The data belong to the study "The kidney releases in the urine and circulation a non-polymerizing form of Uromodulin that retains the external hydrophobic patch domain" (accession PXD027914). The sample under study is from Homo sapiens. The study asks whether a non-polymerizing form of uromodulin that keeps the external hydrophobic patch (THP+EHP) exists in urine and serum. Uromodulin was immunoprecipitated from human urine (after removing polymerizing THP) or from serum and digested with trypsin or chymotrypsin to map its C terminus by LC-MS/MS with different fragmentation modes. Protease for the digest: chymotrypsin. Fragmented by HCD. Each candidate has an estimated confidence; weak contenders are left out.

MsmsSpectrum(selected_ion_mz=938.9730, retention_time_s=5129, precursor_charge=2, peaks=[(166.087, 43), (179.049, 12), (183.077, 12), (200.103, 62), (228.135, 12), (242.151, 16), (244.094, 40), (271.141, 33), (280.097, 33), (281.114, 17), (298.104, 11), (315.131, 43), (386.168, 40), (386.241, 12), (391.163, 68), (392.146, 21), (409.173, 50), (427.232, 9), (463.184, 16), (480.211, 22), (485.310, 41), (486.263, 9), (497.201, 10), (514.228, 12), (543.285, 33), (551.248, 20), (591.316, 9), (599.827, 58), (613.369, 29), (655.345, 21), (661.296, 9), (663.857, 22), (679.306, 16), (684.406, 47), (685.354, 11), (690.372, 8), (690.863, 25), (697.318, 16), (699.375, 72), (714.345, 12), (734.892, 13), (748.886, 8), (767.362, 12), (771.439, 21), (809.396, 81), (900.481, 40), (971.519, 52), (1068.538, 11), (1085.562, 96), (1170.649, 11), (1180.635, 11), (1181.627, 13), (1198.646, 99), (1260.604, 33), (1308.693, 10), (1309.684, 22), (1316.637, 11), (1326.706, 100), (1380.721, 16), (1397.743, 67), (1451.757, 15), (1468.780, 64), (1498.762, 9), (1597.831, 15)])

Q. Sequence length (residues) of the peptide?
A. It contains 18 residues.

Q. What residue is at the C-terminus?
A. Phenylalanine [F].

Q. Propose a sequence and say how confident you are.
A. KGSLVQASEANLQAAQDF
Conf.: 99%
Next best: none

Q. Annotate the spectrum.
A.
ion	m/z
b13	1326.706
b12	1198.646
b11	1085.562
b14²⁺	699.375
y3-H2O	391.163
b14	1397.743
b15	1468.780
internal QA	200.103
b12²⁺	599.827
b10	971.519
y3	409.173
b7	684.406
internal EAN	315.131
y1	166.087
b5	485.310
internal AAQD	386.168
internal QD	244.094
b9	900.481
internal QAA	271.141
b11²⁺	543.285
b6	613.369
b14-NH3²⁺	690.863
b13²⁺	663.857
y4	480.211
b13-NH3	1309.684
y3-NH3	392.146
b13-NH3²⁺	655.345
b8	771.439
y5	551.248
y2	281.114
y6	679.306
b14-NH3	1380.721
internal LQ	242.151
y4-NH3	463.184
b15-NH3	1451.757
b15²⁺	734.892
b12-NH3	1181.627
internal VQ	228.135
b4	386.241
b12-H2O	1180.635
b11-NH3	1068.538
a12	1170.649
b13-H2O	1308.693
y6-H2O	661.296
b12-NH3²⁺	591.316
internal ANLQ	427.232
b10²⁺	486.263
b14-H2O²⁺	690.372